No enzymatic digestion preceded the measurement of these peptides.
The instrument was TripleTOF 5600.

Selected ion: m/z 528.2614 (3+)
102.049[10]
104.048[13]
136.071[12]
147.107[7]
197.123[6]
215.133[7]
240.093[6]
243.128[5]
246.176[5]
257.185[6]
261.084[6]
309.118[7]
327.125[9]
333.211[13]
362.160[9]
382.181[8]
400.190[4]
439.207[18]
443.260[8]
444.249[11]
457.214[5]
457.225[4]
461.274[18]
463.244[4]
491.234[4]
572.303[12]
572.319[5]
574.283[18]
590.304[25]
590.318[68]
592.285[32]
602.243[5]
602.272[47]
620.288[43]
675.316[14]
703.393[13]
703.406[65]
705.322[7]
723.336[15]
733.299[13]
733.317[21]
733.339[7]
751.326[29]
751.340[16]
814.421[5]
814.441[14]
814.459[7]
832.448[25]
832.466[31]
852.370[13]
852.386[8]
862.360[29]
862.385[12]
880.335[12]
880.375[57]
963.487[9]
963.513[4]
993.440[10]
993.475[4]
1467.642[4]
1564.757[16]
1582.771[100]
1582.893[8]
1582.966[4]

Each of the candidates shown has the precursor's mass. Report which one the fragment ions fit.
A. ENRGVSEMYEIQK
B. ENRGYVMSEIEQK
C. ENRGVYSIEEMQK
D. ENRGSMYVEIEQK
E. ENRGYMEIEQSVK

The peptide is ENRGYMEIEQSVK (E). Count the b and y ions that match: 4 for A, 6 for B, 4 for C, 4 for D and 15 for E.

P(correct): 0.99
Marked peaks: y5 590.32, b7 880.38, b5-H2O 602.27, b5 620.29, y10^2 592.29, b6 751.33, b7-H2O 862.36, y7 832.45, b6-H2O 733.32, y4 461.27, b4-H2O 439.21, a7 852.37, y3 333.21, y6 703.39, y5-H2O 572.30, y4-NH3 444.25, b8 993.44, y8 963.49, b3-H2O 382.18, y4-H2O 443.26, y1 147.11, y7-H2O 814.42, b4 457.21, y2 246.18, b3 400.19, int NRGY 491.23